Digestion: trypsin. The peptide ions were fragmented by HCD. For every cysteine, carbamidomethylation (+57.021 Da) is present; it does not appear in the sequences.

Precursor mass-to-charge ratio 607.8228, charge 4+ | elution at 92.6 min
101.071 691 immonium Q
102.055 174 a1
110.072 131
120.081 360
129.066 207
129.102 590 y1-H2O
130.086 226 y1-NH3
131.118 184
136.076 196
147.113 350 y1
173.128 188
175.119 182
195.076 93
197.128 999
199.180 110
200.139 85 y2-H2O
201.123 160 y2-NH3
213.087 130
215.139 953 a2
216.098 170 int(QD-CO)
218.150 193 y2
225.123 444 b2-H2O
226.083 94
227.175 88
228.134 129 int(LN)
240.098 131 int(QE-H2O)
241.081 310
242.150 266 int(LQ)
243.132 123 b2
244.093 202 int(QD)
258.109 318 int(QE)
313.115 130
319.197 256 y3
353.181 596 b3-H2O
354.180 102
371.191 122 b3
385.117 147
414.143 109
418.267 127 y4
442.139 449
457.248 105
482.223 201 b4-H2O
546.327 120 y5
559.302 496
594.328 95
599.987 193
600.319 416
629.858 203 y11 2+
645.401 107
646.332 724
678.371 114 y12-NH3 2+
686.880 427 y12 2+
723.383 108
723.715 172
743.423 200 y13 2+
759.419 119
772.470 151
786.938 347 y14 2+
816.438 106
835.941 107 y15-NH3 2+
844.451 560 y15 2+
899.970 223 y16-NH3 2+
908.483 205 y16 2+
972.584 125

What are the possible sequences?
1) ELQELQDSLNAEREKVQVTAK, high

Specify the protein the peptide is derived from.
Nucleoprotein TPR (TPR, P12270), residues 1234 to 1254.

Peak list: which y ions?
y1, y2, y3, y4, y5, y11, y12, y13, y14, y15 and y16.

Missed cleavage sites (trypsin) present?
Yes, 2: after R13 and K15.